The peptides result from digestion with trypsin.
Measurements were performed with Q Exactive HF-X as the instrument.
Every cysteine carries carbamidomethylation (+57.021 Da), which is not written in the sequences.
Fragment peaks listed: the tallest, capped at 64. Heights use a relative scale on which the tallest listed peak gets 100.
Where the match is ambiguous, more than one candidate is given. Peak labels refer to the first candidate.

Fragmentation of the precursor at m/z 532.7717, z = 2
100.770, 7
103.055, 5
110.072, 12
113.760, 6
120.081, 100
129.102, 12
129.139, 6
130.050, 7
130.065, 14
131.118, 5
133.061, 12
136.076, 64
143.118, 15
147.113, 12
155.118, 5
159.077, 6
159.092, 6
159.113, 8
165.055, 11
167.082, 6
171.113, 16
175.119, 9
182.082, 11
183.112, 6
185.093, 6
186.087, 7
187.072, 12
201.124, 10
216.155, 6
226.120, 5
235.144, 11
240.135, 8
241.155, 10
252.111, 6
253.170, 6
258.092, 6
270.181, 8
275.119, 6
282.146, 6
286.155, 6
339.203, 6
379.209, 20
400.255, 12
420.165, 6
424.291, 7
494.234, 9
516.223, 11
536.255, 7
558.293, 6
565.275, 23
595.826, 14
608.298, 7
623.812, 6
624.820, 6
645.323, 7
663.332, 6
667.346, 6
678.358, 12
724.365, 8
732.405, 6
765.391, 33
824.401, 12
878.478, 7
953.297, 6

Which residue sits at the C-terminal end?
Arginine (R).

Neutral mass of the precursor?
1063.529 Da, i.e. (m/z − 1.00728) × 2.

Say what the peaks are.
175.119 y1; 379.209 y3; 494.234 y4; 565.275 y5; 678.358 y6; 765.391 y7; 878.478 y8; 187.072 b2; 282.146 b3-18; 159.077 a2; 120.081 imm(F)

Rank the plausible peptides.
ADLSLADFGR, confident, 99%